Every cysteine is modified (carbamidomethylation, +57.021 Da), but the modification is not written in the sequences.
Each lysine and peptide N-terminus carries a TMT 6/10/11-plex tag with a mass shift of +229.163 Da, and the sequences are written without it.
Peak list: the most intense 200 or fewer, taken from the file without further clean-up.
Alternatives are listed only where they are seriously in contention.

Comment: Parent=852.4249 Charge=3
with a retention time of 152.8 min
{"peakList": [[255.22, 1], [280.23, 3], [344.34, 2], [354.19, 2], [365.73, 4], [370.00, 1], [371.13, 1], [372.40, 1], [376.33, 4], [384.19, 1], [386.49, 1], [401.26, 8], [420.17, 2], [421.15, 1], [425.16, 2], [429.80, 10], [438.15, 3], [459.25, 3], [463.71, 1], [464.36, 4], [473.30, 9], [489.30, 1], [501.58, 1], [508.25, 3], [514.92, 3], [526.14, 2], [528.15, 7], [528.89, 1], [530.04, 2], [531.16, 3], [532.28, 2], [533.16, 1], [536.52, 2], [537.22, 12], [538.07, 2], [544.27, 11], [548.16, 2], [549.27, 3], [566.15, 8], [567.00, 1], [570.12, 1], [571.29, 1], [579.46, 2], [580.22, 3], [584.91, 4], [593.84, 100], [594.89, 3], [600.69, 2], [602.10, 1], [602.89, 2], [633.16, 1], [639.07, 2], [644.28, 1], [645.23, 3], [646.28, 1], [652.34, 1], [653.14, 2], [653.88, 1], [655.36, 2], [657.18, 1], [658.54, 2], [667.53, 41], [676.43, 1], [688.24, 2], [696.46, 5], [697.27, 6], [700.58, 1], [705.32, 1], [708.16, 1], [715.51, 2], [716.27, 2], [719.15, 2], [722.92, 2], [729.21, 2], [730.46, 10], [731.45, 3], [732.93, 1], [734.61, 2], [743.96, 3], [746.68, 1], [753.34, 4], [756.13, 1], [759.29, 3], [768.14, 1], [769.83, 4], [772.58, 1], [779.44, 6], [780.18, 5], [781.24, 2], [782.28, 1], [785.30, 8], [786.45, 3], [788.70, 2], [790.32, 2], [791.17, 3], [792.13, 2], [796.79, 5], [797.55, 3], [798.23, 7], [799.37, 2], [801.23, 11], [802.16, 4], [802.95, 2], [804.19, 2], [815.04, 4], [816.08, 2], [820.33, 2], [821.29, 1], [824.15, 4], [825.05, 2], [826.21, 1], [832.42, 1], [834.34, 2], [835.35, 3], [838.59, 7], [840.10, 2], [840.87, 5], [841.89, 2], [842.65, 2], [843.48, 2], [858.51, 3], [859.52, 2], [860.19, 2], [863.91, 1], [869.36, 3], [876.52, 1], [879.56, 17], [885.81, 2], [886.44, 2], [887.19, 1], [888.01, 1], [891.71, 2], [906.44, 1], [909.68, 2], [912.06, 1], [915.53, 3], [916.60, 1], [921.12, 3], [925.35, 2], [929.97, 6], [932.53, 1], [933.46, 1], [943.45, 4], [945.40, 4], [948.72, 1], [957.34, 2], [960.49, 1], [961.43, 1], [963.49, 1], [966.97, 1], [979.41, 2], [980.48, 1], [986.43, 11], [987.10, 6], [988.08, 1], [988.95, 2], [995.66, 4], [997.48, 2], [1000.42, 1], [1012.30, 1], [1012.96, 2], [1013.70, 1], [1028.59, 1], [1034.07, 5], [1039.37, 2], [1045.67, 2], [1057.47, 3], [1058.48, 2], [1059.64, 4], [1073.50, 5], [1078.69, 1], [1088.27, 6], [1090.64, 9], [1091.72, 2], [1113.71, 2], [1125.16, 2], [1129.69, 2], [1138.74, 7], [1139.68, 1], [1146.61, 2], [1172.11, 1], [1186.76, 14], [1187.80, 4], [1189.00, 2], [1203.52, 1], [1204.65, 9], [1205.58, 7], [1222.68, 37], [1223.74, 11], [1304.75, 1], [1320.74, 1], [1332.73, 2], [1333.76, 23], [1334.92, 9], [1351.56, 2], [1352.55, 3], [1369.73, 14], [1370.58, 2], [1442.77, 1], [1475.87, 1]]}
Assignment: AATAWAGSQLFPQQATMQGTNF
How sure: very strong, 99%
Elemental formula: C111[13C]4H172N29[15N]O34S | Calculated mass: 2554.2477 Da | Matched intensity: 54% | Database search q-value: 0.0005 | Neutral mass: 2554.253 Da | Order not fixed by the main ion series: A1-T3, P12-Q13, G19-T20, N21-F22
Fragment ions:
280.23: y2
401.26: b6^2+
420.17: y4-H2O
429.80: b7^2+
438.15: y4
473.30: b3
537.22: b9^2+
544.27: b4
566.15: y5
567.00: y5 isotope
593.84: b10^2+
667.53: b11^2+
697.27: y6
730.46: b5
731.45: b5 isotope
798.23: y7
799.37: y7 isotope
801.23: b6
802.16: b6 isotope
858.51: b7
859.52: b7 isotope
869.36: y8
879.56: b15^2+
945.40: b8
986.43: b17-H2O^2+
997.48: y9
1073.50: b9
1186.76: b10
1187.80: b10 isotope
1204.65: y11-H2O
1205.58: y11-H2O isotope
1222.68: y11
1223.74: y11 isotope
1333.76: b11
1334.92: b11 isotope
1369.73: y12
1370.58: y12 isotope

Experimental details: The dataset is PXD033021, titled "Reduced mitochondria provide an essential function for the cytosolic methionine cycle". Species sampled: Paratrimastix pyriformis. Experimental condition: material: cells; tmt channels: differential centrifugation subcellular fractions (LOPIT). The protease used was trypsin. Instrument: Orbitrap Fusion; fragmentation: CID. Fragments were measured at unit resolution, so match them within 0.5 m/z.